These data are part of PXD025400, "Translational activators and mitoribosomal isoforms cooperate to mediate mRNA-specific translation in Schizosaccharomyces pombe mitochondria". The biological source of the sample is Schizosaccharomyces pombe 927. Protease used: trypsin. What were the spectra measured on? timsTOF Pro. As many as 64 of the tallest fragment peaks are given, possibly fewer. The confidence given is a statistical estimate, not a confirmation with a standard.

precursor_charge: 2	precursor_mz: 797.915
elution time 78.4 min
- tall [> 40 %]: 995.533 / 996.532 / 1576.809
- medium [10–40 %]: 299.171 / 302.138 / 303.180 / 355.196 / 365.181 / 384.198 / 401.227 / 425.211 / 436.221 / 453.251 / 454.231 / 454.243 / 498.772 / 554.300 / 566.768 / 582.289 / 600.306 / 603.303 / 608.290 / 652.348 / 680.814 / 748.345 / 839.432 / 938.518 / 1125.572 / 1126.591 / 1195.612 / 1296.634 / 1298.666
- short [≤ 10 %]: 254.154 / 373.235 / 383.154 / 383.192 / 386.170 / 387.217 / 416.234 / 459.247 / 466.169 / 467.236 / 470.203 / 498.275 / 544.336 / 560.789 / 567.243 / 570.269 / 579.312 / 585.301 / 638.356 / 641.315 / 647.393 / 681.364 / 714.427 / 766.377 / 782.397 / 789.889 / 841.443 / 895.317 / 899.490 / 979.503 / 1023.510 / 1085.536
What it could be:
1. QGITAEPVFNLYSR [very likely, 90%]
Mods: none | Bond coverage: 5 of 13 | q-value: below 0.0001 | From protein: Uncharacterized protein C584.16c (SPCC584.16c, Q09890) | Taxon: Schizosaccharomyces pombe | Observed mass: 1593.815 Da
Identified fragments:
299.171	b3
302.138	internal TAE
383.192	b4-NH3
425.211	y3
453.251	b5-H2O
454.231	b5-NH3
498.275	y8^2
582.289	b6-H2O
600.306	b6
652.348	y5
782.397	y6-NH3
995.533	y8
1195.612	y10
1296.634	y11